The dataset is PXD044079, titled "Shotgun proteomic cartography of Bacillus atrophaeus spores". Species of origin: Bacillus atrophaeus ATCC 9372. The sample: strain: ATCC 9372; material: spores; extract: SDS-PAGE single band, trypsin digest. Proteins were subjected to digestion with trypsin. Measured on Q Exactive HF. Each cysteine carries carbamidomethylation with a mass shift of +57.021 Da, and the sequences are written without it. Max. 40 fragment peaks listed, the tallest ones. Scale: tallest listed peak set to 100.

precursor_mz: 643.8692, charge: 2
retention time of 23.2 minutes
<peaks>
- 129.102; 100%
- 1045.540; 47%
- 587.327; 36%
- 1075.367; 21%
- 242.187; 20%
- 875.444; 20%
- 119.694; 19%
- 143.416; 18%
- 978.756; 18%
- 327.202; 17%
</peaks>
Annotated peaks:
875.44  y8
1045.54  y10
587.33  y11^2
242.19  b2
129.10  y1-H2O
ID: LKGLAEAEAKEK (probable, 90%)
Precursor error: -0.2 ppm
Explained intensity: 71%
Backbone bonds with an ion: 3 of 11
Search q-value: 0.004
Protein match: Flotillin-like protein (BATR1942_13320, A0ABM5M099)
Position in protein: 386-397
Measured neutral mass: 1285.724 Da